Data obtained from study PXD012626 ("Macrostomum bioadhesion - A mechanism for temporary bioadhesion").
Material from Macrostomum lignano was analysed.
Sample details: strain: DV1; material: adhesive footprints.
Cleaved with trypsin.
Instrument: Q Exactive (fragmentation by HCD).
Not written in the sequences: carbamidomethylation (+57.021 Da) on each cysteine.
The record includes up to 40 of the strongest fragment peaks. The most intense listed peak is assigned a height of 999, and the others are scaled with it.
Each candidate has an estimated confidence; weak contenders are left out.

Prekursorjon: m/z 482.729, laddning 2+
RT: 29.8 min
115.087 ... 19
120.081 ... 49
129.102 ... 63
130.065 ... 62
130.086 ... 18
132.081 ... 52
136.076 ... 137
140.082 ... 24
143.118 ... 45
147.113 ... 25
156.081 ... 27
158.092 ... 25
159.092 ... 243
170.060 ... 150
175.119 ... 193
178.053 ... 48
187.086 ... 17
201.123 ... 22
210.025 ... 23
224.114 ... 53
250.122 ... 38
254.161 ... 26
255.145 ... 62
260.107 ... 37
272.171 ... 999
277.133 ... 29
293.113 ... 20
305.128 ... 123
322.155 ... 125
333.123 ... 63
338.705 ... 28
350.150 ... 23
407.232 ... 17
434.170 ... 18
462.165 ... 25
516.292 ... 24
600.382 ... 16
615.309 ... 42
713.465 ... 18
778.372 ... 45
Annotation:
175.12	y(1)+ +R
272.17	y(2)+ +P
615.31	y(5)+ +EVD
778.37	y(6)+ +Y
350.15	b(2)+ +WY
158.09	y(1)-NH3+
254.16	y(2)-H2O+
255.15	y(2)-NH3+
322.16	a(2)+
293.11	internal YE
136.08	imm. Y
159.09	imm. W
Hits:
  WYEVDPR (98%)
Modifications: none; Molecular formula: C45H61N11O13; Precursor neutral mass: 963.443 Da; Order not fixed by the main ion series: E3-D5